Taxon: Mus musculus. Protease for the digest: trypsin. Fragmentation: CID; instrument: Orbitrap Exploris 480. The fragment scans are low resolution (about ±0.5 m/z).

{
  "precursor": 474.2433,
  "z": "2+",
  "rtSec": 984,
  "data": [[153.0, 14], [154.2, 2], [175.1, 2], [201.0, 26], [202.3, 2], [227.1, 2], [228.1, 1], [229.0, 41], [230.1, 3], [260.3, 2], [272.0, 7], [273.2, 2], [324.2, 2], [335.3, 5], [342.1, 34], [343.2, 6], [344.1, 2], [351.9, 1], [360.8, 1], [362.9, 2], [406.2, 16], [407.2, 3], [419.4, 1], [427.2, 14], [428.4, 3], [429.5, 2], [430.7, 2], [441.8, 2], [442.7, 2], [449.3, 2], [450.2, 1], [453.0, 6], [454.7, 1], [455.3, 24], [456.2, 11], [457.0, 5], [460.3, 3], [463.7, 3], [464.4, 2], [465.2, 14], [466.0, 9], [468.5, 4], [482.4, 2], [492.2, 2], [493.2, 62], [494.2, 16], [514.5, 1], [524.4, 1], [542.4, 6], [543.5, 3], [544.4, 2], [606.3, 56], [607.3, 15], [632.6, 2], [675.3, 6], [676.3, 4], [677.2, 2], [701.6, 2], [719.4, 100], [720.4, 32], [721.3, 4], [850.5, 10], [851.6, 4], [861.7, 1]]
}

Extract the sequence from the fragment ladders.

The 2+ precursor ion, m/z 474.2433, has neutral mass 946.472 Da.

From the C-terminus, the y series, with water plus one proton (19.018) as its origin:
y2 335.3: +316.3 = a gap, perhaps C(+57.02) + R
y3 406.2: +70.9 = A
y4 493.2: +87.0 = S
y5 606.3: +113.1 = L/I
y6 719.4: +113.1 = L/I
y7 850.5: +131.1 = M
Difference between MH+ and the last y ion: 97.0 = P

b series read N-terminus first; origin at a proton (1.007):
b2 229.0: +228.0 = a gap, perhaps D + L/I, or E + V, or M + P, or N + N
b3 342.1: +113.1 = L/I
b4 455.3: +113.2 = L/I
b5 542.4: +87.1 = S
(MH+ - H2O) less the final b ion: 387.1 = an unresolved gap

That gives PMLLSA[316.3 Da]; these steps do not settle the rest. Mass does not tell L from I, so L stands for either.

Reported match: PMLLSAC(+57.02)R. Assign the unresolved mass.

316.3 = C(+57.02)R (calculated 316.132)
The whole peptide comes to 946.473 Da, against 946.472 measured.

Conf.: very strong
Annotation: y6 = 719.4; y4 = 493.2; y5 = 606.3; b2 = 229.0; b3 = 342.1; y6 M+1 = 720.4; a2 = 201.0; b4 = 455.3; y4 M+1 = 494.2; y3 = 406.2; y5 M+1 = 607.3; precursor-H2O²⁺ = 465.2; a4 = 427.2; y7 = 850.5; b5 = 542.4; y2 = 335.3; y7 M+1 = 851.6; y3 M+1 = 407.2